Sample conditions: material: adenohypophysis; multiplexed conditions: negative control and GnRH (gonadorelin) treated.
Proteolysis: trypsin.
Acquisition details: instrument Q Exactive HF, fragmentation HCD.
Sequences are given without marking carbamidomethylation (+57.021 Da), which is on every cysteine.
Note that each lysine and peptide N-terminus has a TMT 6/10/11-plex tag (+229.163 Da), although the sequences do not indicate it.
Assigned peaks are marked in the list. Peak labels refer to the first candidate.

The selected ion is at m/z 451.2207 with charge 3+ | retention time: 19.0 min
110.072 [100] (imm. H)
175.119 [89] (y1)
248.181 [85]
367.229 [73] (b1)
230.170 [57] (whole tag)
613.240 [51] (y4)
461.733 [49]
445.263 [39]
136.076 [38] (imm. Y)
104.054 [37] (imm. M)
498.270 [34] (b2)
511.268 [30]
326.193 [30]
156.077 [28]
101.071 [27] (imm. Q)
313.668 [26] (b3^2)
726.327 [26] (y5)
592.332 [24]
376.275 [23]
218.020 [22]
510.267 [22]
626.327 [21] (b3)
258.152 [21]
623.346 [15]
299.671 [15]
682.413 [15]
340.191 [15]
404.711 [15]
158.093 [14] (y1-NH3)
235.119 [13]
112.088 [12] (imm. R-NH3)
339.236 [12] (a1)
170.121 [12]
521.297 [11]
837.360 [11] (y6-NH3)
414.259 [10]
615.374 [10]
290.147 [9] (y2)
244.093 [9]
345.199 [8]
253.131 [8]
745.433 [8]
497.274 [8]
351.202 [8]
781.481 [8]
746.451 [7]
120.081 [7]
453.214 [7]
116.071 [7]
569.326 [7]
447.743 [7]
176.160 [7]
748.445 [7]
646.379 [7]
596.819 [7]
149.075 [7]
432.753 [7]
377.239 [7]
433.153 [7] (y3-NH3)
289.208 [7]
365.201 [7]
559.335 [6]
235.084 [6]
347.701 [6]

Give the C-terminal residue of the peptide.
That is arginine (R).

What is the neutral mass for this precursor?
Evaluating 3 × (m/z − 1.00728) gives 1350.640 Da.

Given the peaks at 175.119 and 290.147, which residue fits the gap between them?
For a gap of 115.028, the match is aspartate (D), with residue mass 115.027.

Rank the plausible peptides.
1. HMQLYCDR: 99%

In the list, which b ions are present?
b1, b2 and b3.

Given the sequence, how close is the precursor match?
Calculation gives m/z 451.2198, hence an error of +2.0 ppm.

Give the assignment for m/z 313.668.
Peak at m/z 313.668, assigned b3^2: the first 3 residues (HMQ), charge 2+.